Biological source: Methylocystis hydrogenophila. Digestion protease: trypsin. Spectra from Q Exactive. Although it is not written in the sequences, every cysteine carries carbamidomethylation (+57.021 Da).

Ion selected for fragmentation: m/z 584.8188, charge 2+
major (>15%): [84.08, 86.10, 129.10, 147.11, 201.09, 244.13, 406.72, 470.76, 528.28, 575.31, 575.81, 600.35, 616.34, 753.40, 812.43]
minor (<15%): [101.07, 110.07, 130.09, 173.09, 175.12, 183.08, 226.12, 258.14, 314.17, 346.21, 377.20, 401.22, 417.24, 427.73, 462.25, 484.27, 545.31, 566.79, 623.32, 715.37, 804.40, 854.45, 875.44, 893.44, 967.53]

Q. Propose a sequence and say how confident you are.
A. {"IDKPDAKPER": "99%"}

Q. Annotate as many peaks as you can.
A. imm. K-NH3 84.08, imm. L/I 86.10, y1 175.12, internal-DK 244.13, y3 401.22, y7^2 406.72, y8-NH3^2 462.25, y8^2 470.76, y9^2 528.28, y5 600.35, y6 715.37, y7 812.43

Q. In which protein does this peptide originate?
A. Translation initiation factor IF-2 (infB, A0ABX6EI45, Methylocystis rosea), residues 481 to 490.

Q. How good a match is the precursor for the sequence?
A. The calculated m/z equals 584.8197; accordingly, the error equals -1.5 ppm.